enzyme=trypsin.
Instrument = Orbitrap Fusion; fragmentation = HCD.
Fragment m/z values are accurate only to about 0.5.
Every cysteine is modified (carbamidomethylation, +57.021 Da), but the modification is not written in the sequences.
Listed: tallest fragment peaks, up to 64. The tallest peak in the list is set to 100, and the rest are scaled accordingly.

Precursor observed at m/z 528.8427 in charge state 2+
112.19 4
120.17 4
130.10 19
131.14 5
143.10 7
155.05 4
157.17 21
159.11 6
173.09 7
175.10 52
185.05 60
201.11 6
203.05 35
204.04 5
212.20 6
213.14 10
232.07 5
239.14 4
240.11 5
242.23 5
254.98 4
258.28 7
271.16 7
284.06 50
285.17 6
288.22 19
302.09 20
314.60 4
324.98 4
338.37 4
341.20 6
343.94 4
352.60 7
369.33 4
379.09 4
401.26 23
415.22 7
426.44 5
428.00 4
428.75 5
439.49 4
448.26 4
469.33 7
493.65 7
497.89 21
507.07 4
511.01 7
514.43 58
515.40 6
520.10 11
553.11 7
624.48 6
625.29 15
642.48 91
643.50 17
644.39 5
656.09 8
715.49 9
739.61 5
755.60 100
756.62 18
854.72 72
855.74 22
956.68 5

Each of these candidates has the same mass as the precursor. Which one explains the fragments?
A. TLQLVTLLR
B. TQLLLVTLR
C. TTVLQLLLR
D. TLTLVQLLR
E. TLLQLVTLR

TTVLQLLLR (C). Ion matches (b and y): 4 for A, 2 for B, 12 for C, 5 for D and 2 for E.

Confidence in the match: 0.99
Fragment assignments: y1-H2O at 157.17 | y1 or a2 at 175.10 | b2-H2O at 185.05 | b2 at 203.05 | y2-NH3 at 271.16 | b3-H2O at 284.06 | y2 at 288.22 | b3 at 302.09 | y3 at 401.26 | b4 at 415.22 | y4 at 514.43 | p-H2O^2 at 520.10 | y5-NH3 at 625.29 | y5 at 642.48 | y5+i at 643.50 | y6 at 755.60 | y6+i at 756.62 | y7 at 854.72 | y7+i at 855.74